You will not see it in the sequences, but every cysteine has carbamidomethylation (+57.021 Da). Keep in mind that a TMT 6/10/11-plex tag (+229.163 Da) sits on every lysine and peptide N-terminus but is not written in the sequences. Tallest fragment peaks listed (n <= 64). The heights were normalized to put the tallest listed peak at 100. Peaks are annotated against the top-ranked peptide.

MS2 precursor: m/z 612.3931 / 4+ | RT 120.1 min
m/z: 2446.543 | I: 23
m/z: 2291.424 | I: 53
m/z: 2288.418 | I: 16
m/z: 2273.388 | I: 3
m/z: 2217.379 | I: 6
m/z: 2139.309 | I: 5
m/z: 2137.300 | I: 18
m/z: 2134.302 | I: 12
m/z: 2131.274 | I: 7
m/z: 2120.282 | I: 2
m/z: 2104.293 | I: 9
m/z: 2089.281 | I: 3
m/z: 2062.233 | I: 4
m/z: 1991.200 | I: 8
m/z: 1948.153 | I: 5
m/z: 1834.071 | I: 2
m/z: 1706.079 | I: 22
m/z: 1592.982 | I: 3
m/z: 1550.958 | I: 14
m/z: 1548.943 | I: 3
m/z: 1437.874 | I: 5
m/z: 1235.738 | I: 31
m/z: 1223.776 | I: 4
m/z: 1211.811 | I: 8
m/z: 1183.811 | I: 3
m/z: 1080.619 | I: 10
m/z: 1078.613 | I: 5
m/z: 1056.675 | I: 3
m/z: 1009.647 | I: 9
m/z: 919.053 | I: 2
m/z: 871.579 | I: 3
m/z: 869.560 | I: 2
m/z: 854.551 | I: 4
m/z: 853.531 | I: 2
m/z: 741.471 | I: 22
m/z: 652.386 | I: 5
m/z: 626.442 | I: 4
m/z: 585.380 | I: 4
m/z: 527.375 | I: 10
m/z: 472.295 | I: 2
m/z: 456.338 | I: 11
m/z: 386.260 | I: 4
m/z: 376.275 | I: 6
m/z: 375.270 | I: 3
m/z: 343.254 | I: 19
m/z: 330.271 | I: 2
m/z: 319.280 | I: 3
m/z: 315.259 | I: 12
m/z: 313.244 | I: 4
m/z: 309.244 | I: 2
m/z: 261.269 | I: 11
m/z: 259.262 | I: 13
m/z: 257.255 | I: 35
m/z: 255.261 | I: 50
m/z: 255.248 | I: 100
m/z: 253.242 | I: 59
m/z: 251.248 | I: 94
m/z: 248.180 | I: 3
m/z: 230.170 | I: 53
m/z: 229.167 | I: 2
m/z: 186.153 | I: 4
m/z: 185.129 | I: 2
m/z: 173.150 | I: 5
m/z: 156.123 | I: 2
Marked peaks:
mz,ion
230.170,tag ion
1235.738,y6
2446.543,precursor
1706.079,y8
741.471,b5
343.254,b1
315.259,a1
456.338,b2
527.375,b3
2104.293,y12
1009.647,y4
1211.811,b7
1991.200,y11
376.275,y1
652.386,y3
626.442,b4
1223.776,precursor 2+
854.551,b6
1592.982,y7
1183.811,a7
Plausible peptides:
1. IIAVDIKPEKFEK (confidence 0.99)
Modified residues: only the fixed ones; Elemental formula: C104[13C]16H200N20[15N]4O28; Theoretical neutral mass: 2445.5382 Da; Mass error: +2.1 ppm; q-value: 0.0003; Stretches of unproven order: P8-E9, F11-E12

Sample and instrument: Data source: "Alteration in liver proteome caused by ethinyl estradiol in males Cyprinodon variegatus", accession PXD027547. Sample species: Cyprinodon variegatus. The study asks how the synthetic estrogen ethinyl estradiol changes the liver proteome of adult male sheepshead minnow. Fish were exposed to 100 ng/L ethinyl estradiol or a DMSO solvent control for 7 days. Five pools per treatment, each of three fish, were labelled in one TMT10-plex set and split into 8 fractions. Conditions of this sample: run type: fraction series; material: liver; sex: male; TMT mix: 5 ethinyl estradiol 100 ng/L pools and 5 solvent control (DMSO) pools; time: 7 days exposure. Digested with trypsin. Acquired on LTQ Orbitrap Elite.